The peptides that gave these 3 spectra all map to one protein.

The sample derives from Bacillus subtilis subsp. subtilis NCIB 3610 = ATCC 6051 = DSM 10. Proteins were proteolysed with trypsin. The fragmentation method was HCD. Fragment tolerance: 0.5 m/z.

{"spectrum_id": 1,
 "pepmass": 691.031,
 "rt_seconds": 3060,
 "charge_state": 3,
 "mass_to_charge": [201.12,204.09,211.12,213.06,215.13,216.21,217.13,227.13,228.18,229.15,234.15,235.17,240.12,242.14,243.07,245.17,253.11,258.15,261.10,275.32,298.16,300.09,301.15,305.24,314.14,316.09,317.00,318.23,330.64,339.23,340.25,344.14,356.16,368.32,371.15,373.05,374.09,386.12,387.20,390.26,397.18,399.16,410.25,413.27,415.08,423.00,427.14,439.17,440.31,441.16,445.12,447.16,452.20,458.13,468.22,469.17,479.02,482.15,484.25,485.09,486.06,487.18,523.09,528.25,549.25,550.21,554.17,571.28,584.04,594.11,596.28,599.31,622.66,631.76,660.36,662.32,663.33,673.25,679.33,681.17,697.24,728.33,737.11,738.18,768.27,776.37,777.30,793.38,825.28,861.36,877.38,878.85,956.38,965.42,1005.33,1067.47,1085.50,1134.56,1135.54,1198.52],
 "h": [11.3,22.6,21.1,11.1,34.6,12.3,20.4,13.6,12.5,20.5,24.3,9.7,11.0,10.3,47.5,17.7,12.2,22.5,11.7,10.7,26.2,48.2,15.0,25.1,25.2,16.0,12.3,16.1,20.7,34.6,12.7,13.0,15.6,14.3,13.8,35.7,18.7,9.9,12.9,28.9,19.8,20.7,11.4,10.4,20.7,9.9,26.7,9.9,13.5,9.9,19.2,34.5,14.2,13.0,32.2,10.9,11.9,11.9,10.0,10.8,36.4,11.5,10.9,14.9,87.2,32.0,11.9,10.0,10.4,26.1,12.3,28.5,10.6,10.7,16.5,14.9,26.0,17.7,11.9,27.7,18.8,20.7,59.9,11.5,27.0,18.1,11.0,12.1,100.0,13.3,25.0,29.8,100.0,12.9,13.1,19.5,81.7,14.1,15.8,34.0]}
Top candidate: ADIDALPIQEQTNLPFASK (confidence 0.99)
Fragment assignments: 234.15 is y2, 300.09 is b3, 305.24 is y3, 415.08 is b4, 452.20 is y4, 468.22 is b5-H2O, 486.06 is b5, 487.18 is b5 isotope, 549.25 is y5, 550.21 is y5 isotope, 599.31 is b6, 631.76 is y11++, 662.32 is y6, 737.11 is y13++, 776.37 is y7, 777.30 is y7 isotope, 793.38 is y14++, 877.38 is y8, 1134.56 is y10

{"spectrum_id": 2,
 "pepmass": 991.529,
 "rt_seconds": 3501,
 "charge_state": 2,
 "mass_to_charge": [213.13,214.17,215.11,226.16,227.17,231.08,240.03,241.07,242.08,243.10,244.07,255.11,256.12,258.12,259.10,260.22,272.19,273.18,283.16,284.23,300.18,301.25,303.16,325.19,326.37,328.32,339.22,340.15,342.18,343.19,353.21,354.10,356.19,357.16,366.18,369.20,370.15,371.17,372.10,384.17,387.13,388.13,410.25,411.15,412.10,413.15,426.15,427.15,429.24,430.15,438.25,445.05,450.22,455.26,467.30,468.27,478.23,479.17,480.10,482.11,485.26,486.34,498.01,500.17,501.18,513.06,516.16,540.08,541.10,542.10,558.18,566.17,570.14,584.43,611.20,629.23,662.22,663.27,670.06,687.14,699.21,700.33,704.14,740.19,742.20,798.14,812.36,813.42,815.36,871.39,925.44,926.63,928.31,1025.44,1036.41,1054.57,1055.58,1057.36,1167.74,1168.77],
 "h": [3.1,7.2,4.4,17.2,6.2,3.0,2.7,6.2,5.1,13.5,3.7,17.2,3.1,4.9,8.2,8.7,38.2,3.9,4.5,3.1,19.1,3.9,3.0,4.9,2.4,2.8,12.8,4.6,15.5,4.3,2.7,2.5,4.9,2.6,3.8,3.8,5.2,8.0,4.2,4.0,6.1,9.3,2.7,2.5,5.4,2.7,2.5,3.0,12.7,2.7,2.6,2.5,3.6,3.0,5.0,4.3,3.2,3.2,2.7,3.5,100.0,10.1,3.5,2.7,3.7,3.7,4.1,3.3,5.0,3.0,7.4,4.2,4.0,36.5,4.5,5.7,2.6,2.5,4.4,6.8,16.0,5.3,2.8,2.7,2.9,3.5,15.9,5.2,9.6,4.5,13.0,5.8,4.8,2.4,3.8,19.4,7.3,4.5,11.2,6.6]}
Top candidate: WLEEEQIEILDVPQLK (confidence 0.99)
Fragment assignments: 243.10 is y2-NH3, 260.22 is y2, 272.19 is a2, 300.18 is b2, 370.15 is y3-H2O, 371.17 is y3-NH3, 388.13 is y3, 429.24 is b3, 430.15 is b3 isotope, 467.30 is y4-H2O, 485.26 is y4, 486.34 is y4 isotope, 558.18 is b4, 584.43 is y5 or y10++, 687.14 is b5, 699.21 is y6, 700.33 is y6 isotope, 812.36 is y7, 813.42 is y7 isotope, 815.36 is b6, 925.44 is y8, 926.63 is y8 isotope, 928.31 is b7, 1054.57 is y9, 1055.58 is y9 isotope, 1057.36 is b8, 1167.74 is y10, 1168.77 is y10 isotope

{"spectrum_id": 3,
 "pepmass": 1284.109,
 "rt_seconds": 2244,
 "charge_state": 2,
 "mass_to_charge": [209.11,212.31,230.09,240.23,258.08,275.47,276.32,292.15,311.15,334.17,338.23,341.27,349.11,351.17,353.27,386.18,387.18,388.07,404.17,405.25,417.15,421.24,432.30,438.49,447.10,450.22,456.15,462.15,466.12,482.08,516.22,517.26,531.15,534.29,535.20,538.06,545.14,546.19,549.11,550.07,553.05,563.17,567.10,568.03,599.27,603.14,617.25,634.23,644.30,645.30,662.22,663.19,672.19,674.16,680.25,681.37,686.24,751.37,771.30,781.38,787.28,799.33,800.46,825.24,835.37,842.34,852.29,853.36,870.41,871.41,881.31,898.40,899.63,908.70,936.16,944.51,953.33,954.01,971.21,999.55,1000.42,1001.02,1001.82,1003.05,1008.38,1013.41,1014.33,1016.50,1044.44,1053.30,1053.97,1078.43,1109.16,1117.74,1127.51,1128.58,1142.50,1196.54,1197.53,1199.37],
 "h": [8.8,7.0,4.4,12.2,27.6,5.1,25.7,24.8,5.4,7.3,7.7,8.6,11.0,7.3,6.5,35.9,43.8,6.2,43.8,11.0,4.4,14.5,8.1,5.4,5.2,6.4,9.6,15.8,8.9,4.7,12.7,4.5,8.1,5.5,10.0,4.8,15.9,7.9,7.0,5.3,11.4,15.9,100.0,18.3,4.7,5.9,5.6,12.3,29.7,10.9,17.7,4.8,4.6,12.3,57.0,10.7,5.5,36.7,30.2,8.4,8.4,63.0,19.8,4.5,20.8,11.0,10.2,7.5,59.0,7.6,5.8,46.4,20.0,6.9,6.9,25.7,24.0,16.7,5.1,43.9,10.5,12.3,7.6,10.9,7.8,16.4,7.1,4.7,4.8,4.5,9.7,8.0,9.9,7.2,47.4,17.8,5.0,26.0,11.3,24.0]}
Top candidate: LGYQTVHAEQSPGGEDFALYQEK (confidence 0.99)
Fragment assignments: 258.08 is y2-H2O, 334.17 is b3, 386.18 is y3-H2O, 387.18 is y3-NH3, 388.07 is y3-NH3 isotope, 404.17 is y3, 405.25 is y3 isotope, 462.15 is b4, 535.20 is a5, 545.14 is b5-H2O, 563.17 is b5, 567.10 is y4, 568.03 is y4 isotope, 634.23 is a6, 644.30 is b6-H2O, 662.22 is b6, 663.19 is b6 isotope, 680.25 is y5, 681.37 is y5 isotope, 751.37 is y6, 781.38 is b7-H2O, 799.33 is b7, 800.46 is b7 isotope, 835.37 is b16++, 842.34 is a8, 870.41 is b8, 871.41 is b8 isotope, 881.31 is y7-NH3, 898.40 is y7, 944.51 is b18++ or y17-H2O++, 999.55 is b9, 1000.42 is b9 isotope, 1003.05 is y18++, 1013.41 is y8, 1014.33 is y8 isotope, 1127.51 is b10, 1128.58 is b10 isotope, 1142.50 is y9, 1196.54 is b11-H2O, 1199.37 is y10 or y21++

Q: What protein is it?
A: N-acetylcysteine deacetylase (scmP, P54955).

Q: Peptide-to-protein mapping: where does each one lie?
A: WLEEEQIEILDVPQLK (37-52), ADIDALPIQEQTNLPFASK (72-90), LGYQTVHAEQSPGGEDFALYQEK (311-333).

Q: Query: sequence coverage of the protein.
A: Coverage by residue: 58 of 380 (15%).